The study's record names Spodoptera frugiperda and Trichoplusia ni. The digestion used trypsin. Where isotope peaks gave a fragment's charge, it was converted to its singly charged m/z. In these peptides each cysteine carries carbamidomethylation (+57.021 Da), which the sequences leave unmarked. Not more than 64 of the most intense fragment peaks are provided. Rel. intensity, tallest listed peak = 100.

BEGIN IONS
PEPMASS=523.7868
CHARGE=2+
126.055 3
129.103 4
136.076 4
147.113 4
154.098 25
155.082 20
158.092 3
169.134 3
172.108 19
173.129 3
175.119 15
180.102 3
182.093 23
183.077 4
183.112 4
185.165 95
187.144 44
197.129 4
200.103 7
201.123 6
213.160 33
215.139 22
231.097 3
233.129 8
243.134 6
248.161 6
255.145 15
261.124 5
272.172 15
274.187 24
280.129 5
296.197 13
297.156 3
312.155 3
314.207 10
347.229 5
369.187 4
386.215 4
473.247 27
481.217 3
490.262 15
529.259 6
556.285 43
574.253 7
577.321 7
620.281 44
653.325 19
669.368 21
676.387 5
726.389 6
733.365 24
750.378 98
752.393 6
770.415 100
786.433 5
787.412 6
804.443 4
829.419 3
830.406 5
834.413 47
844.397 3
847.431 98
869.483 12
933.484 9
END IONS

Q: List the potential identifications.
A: IVTIM(ox)SNPR
Conf.: 99%
Runners-up: -

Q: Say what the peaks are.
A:
175.119	y1
272.172	y2
386.215	y3
473.247	y4
620.281	y5
733.365	y6
834.413	y7
933.484	y8
213.160	b2
314.207	b3
158.092	y1-NH3
255.145	y2-NH3
369.187	y3-NH3
556.285	y5-CH4SO
669.368	y6-CH4SO
770.415	y7-CH4SO
869.483	y8-CH4SO
296.197	b3-H2O
185.165	a2

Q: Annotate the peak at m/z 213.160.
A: The ion b2 gives the peak at m/z 213.160; it corresponds to the first 2 residues (IV), charge 1+.

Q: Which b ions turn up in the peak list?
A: b2 and b3.

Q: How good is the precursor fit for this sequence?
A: Taking 523.7868 as the calculated m/z, the error equals 0.0 ppm.

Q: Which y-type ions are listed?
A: y1, y2, y3, y4, y5, y6, y7 and y8.